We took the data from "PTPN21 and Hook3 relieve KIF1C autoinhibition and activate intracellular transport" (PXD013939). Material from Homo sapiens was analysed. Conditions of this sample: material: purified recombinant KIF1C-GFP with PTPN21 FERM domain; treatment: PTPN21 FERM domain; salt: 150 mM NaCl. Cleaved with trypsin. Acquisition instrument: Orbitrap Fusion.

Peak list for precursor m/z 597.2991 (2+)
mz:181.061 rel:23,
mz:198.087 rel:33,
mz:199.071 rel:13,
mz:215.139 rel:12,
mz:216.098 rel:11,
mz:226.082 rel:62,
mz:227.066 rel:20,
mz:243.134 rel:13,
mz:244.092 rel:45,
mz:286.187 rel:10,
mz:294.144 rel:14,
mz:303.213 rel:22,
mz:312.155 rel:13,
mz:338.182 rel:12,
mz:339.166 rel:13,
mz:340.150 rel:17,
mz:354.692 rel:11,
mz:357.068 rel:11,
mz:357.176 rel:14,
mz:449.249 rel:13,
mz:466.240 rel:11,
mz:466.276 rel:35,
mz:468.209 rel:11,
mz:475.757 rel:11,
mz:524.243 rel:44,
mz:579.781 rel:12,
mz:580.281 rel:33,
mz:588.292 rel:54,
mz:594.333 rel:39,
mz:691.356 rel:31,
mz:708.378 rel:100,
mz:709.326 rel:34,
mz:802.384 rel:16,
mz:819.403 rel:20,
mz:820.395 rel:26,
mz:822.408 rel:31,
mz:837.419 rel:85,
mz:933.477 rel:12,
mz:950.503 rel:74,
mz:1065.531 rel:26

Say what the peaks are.
int. LE-CO (215.14), a_2 (216.10), b_2-H2O (226.08), b_2-NH3 (227.07), int. LE (243.13), b_2 (244.09), y_2-NH3 (286.19), y_2 (303.21), b_3-H2O (339.17), b_3-NH3 (340.15), y_5^2+ (354.69), b_3 (357.18), y_3-NH3 (449.25), y_3 (466.28), b_4-H2O (468.21), y_7^2+ (475.76), b_8^2+ (524.24), p-H2O^2+ (588.29), y_4 (594.33), y_5-NH3 (691.36), y_5 (708.38), y_6-H2O (819.40), y_6-NH3 (820.40), y_6 (837.42), y_7-NH3 (933.48), y_7 (950.50), y_8 (1065.53)

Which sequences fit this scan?
#1 QDLENQYRK | 99%

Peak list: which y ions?
y2, y3, y4, y5, y6, y7 and y8.